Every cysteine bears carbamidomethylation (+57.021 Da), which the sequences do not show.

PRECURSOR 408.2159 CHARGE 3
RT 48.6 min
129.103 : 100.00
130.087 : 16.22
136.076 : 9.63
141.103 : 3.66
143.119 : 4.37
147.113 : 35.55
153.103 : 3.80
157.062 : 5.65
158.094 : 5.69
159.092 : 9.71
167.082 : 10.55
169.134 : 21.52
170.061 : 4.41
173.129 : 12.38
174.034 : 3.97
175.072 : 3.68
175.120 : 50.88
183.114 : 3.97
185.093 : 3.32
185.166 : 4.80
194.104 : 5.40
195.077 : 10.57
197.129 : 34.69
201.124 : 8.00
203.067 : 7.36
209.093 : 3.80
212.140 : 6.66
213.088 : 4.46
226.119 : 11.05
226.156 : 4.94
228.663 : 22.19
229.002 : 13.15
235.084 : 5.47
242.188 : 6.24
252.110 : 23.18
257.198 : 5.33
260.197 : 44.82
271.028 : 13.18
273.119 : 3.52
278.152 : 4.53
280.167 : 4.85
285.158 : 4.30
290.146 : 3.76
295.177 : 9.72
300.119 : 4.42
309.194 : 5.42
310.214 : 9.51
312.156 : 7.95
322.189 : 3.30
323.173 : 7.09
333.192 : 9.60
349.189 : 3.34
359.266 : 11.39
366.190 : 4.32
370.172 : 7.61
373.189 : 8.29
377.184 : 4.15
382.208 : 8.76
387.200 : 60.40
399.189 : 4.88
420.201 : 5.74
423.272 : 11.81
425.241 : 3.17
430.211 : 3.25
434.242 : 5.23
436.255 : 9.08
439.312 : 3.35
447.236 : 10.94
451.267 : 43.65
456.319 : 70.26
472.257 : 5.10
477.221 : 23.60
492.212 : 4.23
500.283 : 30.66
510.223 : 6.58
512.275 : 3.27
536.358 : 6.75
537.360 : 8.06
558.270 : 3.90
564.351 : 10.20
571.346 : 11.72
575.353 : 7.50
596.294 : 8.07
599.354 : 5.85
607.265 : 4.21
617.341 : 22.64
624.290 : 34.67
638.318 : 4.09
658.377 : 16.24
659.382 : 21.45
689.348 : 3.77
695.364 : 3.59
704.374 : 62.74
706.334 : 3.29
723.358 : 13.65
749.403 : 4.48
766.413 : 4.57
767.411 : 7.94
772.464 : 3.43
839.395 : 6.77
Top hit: NHPQFVLPDR (near certain, 99%)
PTMs: none | Monoisotopic mass: 1221.6255 Da | Precursor mass error: +0.3 ppm | Share of listed intensity explained: 25% | Cleavages seen: 7 of 9 | Protein match: Malate synthase (MS1, Q6X898) | Species: Chlamydomonas reinhardtii | Order not shown by the fragments: N1-H2, P3-Q4
Assignments:
y1-NH3	158.094
y1	175.120
y3^2	194.104
b2-NH3	235.084
b2	252.110
y2-NH3	273.119
y2	290.146
internal-VLP	310.214
y3-NH3	370.172
internal-PQF	373.189
y3	387.200
internal-VLPD	425.241
internal-PQFV	472.257
b4	477.221
y4	500.283
a5	596.294
y5	599.354
b5-NH3	607.265
b5	624.290
a6	695.364
b6-NH3	706.334
b6	723.358

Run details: The biological source of the sample is Chlamydomonas reinhardtii. Cleaved with trypsin. The mass spectrometer used for acquisition was Orbitrap Exploris 480.